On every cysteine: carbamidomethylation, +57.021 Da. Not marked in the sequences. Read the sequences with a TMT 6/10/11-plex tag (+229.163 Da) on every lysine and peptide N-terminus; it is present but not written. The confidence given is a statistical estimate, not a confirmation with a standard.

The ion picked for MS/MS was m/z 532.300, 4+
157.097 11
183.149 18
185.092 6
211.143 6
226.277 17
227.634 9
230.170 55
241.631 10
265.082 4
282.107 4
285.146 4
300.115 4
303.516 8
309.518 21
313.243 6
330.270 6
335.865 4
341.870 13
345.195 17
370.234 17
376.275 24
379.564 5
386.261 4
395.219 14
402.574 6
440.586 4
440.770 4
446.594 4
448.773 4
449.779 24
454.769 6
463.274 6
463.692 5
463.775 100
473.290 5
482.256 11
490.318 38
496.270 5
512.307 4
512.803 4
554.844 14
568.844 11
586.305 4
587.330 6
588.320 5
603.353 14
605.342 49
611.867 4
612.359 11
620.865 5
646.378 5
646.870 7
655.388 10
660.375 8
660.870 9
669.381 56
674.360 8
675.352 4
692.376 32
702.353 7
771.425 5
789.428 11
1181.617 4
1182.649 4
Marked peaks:
157.097,int(PS-28)
183.149,int(PI-28)
185.092,int(PS)
211.143,int(PI)
230.170,cleaved tag
241.631,b2(2+)
285.146,b3(2+)
309.518,b4(3+)
341.870,b5(3+)
345.195,b1
376.275,y1
379.564,b6(3+)
395.219,y5(2+)
446.594,b8(3+)
454.769,b4-18(2+)
463.775,b4(2+)
473.290,y2-17
482.256,b2
490.318,y2
512.307,b5(2+)
568.844,b6(2+)
587.330,y3-18
588.320,y3-17
603.353,b7-18(2+)
605.342,y3
612.359,b7(2+)
660.375,b8-18(2+)
660.870,b8-17(2+)
669.381,b8(2+)
674.360,y4-18
675.352,y4-17
692.376,y4
771.425,y5-18
789.428,y5
Sequence: DHSKPISNPSDNK 99%
Mods: only the fixed ones
Bond coverage: 12 of 12
Protein match: Trans-Golgi network integral membrane protein 2 (TGOLN2, O43493)
Organism: Homo sapiens
Order not shown by the fragments: none

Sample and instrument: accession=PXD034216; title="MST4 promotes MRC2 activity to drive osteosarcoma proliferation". The sample was taken from Homo sapiens. Sample conditions: strain: SaOS-2; material: osteosarcoma cells; tmt mix: MST4 overexpression and empty vector control, three replicates each. Digestion protease: trypsin. The fragmentation method was HCD, and the measurements were made on Orbitrap Fusion.